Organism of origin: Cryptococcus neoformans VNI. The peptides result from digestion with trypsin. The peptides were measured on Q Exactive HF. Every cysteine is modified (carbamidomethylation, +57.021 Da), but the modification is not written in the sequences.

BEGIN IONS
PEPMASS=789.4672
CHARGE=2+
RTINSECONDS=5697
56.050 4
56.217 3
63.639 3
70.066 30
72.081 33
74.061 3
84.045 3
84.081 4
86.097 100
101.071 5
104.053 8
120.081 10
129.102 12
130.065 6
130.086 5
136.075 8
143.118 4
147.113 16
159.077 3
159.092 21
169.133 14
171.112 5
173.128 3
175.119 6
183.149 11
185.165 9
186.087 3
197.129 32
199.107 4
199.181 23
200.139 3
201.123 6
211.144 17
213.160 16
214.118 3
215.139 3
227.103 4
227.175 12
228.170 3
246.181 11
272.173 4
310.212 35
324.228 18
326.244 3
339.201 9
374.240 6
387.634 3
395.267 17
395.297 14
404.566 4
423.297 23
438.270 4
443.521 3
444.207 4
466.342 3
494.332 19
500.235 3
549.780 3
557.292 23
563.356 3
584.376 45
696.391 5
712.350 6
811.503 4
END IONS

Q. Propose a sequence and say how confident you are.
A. VPIIASDAGGIPLQVK (confidence 99%)

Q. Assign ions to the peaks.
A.
ion	m/z
Imm-P	70.07
Imm-V	72.08
Imm-Q-NH3	84.05
Imm-K-NH3	84.08
Imm-L/I	86.10
Imm-Q	101.07
y1-H2O	129.10
y1-NH3	130.09
internal GI-CO	143.12
y1	147.11
internal AS	159.08
a2	169.13
internal GI	171.11
internal PI-CO	183.15
internal AGG	186.09
b2	197.13
internal II-CO	199.18
internal PI	211.14
internal II	227.18
y2-H2O	228.17
y2	246.18
b3	310.21
internal PII	324.23
internal PLQ	339.20
y3	374.24
internal PIIA	395.27
b4	423.30
internal PLQV	438.27
a5	466.34
b5	494.33
b6-H2O	563.36
y5	584.38
b7	696.39
y8	811.50

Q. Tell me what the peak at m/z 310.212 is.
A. The signal at m/z 310.212 is annotated b3: the first 3 residues (VPI), charge 1+.

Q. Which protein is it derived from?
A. Trehalose synthase (CNAG_03113, J9VPC4), residues 574 to 589.